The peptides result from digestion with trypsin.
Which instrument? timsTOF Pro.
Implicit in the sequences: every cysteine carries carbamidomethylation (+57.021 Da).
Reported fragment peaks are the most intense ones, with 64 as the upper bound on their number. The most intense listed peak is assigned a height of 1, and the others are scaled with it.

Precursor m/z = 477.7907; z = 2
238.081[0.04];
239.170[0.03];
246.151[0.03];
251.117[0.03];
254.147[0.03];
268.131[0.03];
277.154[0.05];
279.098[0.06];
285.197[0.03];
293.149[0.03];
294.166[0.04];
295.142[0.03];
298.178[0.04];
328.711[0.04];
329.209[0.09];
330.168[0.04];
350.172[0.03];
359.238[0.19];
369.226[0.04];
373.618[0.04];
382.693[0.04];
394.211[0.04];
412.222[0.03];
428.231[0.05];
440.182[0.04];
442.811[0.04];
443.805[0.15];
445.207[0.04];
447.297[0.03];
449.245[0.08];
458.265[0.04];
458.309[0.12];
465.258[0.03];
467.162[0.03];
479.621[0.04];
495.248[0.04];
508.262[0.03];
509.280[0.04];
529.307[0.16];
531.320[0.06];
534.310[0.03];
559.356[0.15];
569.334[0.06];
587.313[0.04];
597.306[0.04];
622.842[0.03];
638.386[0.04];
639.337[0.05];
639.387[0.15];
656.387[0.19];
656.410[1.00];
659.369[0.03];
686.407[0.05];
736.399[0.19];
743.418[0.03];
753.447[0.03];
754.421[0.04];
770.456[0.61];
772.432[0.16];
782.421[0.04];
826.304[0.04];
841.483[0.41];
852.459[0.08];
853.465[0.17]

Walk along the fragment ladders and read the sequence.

The precursor appears at m/z 477.7907 with charge 2+; its neutral mass is 953.567 Da.

The y ions, taken from the C-terminus, build up from water plus a proton (19.018):
y 359.238: +340.220 = a gap (residues unknown)
y 458.309: +99.071 = V
y 559.356: +101.047 = T
y 656.410: +97.054 = P
y 770.456: +114.046 = N
y 841.483: +71.027 = A
Last y ion to MH+: 113.09 = L/I

Together the steps give LANPTV<340.220>, with each open stretch written as its mass. L = Leu or Ile.

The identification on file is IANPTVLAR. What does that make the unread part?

The gap of 340.220 is LAR, calculated 340.222.
Total: 953.566 Da calculated, 953.567 Da from the precursor.

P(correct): 0.99
Fragment ions: y6 (656.410), y7 (770.456), y8 (841.483), y3 (359.238), y5 (559.356), y6-17 (639.387), y4 (458.309), y6^2+ (328.711), int PTV (298.178), y6-18 (638.386), int NPTV (412.222)